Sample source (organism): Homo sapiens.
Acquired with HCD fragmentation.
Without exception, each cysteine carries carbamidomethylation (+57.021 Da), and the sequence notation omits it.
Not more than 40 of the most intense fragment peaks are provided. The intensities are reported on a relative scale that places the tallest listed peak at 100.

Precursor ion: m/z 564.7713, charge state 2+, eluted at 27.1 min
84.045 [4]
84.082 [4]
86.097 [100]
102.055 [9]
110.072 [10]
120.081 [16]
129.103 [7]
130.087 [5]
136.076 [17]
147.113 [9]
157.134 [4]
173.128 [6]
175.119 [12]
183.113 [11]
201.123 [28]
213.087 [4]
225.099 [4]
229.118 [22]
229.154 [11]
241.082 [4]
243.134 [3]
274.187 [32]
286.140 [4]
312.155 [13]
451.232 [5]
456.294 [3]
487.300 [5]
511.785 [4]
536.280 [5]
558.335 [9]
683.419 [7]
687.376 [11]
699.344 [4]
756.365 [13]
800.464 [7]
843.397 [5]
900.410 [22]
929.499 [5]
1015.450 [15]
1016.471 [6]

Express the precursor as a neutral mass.
First m/z − 1.00728, then × 2: 1127.528 Da.

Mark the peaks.
175.12 -> y1 +R | 274.19 -> y2 +V | 536.28 -> y4 +FD | 699.34 -> y5 +Y | 756.37 -> y6 +G | 843.40 -> y7 +S | 900.41 -> y8 +G | 1015.45 -> y9 +D | 229.12 -> b2 +LD | 286.14 -> b3 +G | 201.12 -> a2 | 86.10 -> immonium L/I | 120.08 -> immonium F | 136.08 -> immonium Y

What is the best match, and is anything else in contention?
LDGSGYFDVR (near certain)

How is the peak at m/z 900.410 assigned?
The m/z 900.410 peak is y8, meaning the last 8 residues (GSGYFDVR), charge 1+.

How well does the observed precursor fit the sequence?
Calculated m/z: 564.7696; error: +2.9 ppm.

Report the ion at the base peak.
m/z 86.097 is assigned as immonium L/I, that is, the immonium ion of leucine or isoleucine.